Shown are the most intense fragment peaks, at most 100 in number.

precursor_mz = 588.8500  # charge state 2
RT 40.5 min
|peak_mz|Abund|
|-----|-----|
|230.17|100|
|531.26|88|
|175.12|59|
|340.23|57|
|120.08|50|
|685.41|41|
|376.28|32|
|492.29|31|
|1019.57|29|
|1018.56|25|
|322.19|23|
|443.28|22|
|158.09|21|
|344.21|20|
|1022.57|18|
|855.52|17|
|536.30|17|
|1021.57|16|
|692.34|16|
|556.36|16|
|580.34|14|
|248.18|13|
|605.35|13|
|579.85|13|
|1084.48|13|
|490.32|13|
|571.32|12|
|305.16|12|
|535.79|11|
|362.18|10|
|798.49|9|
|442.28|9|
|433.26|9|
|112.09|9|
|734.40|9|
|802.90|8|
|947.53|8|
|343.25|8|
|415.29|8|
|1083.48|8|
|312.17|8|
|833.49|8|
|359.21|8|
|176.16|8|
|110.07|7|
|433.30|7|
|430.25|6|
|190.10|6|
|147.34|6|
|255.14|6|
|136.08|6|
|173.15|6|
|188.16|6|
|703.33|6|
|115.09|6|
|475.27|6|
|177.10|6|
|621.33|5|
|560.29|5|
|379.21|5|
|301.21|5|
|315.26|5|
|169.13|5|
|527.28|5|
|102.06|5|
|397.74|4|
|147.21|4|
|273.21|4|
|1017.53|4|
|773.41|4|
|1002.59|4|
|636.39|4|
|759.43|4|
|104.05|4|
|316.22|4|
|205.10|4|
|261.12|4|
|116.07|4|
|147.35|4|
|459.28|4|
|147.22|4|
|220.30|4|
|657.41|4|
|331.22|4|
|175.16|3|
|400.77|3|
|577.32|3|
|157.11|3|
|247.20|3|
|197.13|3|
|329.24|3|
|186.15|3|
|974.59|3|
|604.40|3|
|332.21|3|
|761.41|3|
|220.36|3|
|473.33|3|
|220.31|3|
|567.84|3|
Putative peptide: [TMT6plex]-NVIELGFR (confident, 99%)
Mods: a TMT 6/10/11-plex tag on the N-terminus
Molecular formula: C51[13C]4H90N13[15N]O14
Precursor error: -0.9 ppm
Bond coverage: 7 of 7
Residues the ladder does not order: none
Annotated peaks: [(230.17, "whole tag"), (175.12, "y1"), (120.08, "imm F"), (685.41, "b4"), (492.29, "y4"), (322.19, "y2"), (443.28, "b2"), (158.09, "y1-NH3"), (344.21, "b1"), (855.52, "b6"), (556.36, "b3"), (580.34, "parent-NH3^2+"), (579.85, "parent-H2O^2+"), (305.16, "y2-NH3"), (362.18, "y3-NH3"), (798.49, "b5"), (112.09, "imm R-NH3"), (415.29, "a2"), (833.49, "y7"), (475.27, "y4-NH3"), (621.33, "y5"), (379.21, "y3"), (102.06, "imm E"), (1002.59, "b7"), (316.22, "a1"), (657.41, "a4"), (157.11, "y1-H2O"), (974.59, "a7")]

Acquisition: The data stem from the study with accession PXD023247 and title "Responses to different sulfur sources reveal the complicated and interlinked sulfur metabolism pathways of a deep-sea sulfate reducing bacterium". Species of origin: Oceanidesulfovibrio marinus. The sample: run type: fraction series; strain: CS1; material: cells. Proteins were proteolysed with trypsin. Setup: Q Exactive Plus, HCD.